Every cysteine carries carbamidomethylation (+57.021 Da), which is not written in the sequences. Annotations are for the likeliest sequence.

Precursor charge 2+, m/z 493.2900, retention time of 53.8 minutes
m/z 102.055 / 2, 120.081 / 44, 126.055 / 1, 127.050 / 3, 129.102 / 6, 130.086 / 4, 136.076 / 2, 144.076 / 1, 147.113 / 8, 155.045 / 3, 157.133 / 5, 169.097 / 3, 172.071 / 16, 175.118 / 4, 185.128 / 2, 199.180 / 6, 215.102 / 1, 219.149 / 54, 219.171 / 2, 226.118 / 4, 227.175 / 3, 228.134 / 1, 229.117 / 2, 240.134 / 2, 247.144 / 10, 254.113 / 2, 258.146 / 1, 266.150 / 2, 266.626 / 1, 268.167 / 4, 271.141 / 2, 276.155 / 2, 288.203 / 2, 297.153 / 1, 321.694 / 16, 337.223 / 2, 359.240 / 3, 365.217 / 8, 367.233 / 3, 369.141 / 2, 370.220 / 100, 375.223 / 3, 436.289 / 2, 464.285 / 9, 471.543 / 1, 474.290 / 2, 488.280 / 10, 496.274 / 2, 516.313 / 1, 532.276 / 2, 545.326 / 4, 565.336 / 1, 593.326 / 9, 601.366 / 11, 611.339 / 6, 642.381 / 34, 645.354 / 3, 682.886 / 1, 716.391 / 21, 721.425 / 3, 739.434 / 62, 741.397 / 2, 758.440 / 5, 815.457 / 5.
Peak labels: 147.113 y1 +K, 276.155 y2 +E, 375.223 y3 +V, 474.290 y4 +V, 545.326 y5 +A, 642.381 y6 +P, 321.694 y6^2, 739.434 y7 +P, 370.220 y7^2, 247.144 b2 +FV, 129.102 y1-H2O, 130.086 y1-NH3, 258.146 y2-H2O, 721.425 y7-H2O, 219.149 a2, 169.097 internal PA, 229.117 internal VE, 266.150 internal PPA, 268.167 internal PAV, 365.217 internal VPPA, 367.233 internal PAVV, 464.285 internal PPAVV, 496.274 internal PAVVE, 593.326 internal PPAVVE, 102.055 E immonium, 120.081 F immonium
ID: FVPPAVVEK
Estimated confidence: 0.99
Other candidates: none
PTMs: none | Calculated mass: 984.5644 Da | Precursor mass error: +1.0 ppm | Matched intensity: 73%
Apparently also in the isolation window: GNVDIEALR [z=2] - 172.071 b2, 175.118 y1, 271.141 b3, 288.203 y2, 359.240 y3, 488.280 y4, 601.366 y5, 716.391 y6, 815.457 y7

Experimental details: Organism(s): Marchantia polymorpha. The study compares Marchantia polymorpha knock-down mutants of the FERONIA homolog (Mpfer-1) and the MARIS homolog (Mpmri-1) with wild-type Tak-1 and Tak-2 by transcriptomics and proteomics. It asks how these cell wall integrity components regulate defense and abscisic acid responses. Experimental condition: run type: fraction series; material: thallus with rhizoids; pooled conditions: Tak-1, Tak-2, Mpfer-1, Mpmri-1; extract: strong cation exchange fractionation; fraction: SCX fraction 5. Protease used: trypsin. Spectra from Q Exactive Plus, fragmentation method HCD.